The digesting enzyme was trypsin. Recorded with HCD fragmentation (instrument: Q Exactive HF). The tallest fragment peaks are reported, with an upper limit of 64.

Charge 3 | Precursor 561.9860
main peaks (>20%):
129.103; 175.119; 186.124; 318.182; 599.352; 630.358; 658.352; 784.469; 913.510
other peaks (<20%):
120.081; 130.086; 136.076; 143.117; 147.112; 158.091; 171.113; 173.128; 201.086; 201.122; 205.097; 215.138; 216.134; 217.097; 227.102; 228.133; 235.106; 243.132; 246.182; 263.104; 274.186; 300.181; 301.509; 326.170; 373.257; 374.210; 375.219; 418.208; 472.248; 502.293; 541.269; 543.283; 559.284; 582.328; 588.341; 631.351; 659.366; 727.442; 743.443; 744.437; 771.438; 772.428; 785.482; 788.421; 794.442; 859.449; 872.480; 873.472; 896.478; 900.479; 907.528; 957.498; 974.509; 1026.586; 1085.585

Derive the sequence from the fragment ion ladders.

Neutral mass 1682.936 Da (precursor m/z 561.9860, 3+).

y series, read from the C-terminus, starting from water plus a proton (19.018):
y1 175.119: +156.101 = R
y2 274.186: +99.067 = V
y3 373.257: +99.071 = V
y4 502.293: +129.036 = E
y5 599.352: +97.059 = P
y6 727.442: +128.090 = K
y7 784.469: +57.027 = G
y8 913.510: +129.041 = E
y9 1026.586: +113.076 = L/I
From: last y ion; to: whole peptide (MH+); difference: 657.36 = a gap (residues unknown)

Stepping through the b ions from the N-terminus, beginning from a proton (1.007):
b ion 472.248: +471.241 = a gap (residues unknown)
b ion 559.284: +87.036 = S
b ion 658.352: +99.068 = V
b ion 771.438: +113.086 = L/I
b ion 900.479: +129.041 = E
b ion 957.498: +57.019 = G
b ion 1085.585: +128.087 = K

Combined: [gap 471.241]SVLEGKPEVVR. These steps give only the mass of each gap. L stands for leucine or isoleucine, which have the same mass.

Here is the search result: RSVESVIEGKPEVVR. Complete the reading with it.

RSVE accounts for the 471.241 gap (calc. 471.244).
Calculated mass 1682.932 Da; observed 1682.936 Da.

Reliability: 0.99
Identified fragments: {"y5": 599.352, "b6": 658.352, "y1": 175.119, "int. GK": 186.124, "y7": 784.469, "y8": 913.510, "a6": 630.358, "b7": 771.438, "b5": 559.284, "b8": 900.479, "y5(2+)": 300.181, "b9": 957.498, "a7": 743.443, "y3": 373.257, "a8": 872.480, "b5-H2O": 541.269, "b4": 472.248, "y9": 1026.586, "y1-NH3": 158.091, "int. PEV": 326.170, "int. IE-CO": 215.138, "b10": 1085.585, "int. PE": 227.102, "y4": 502.293, "y2": 274.186, "y8-NH3": 896.478, "y5-NH3": 582.328, "y6": 727.442, "int. IE": 243.132}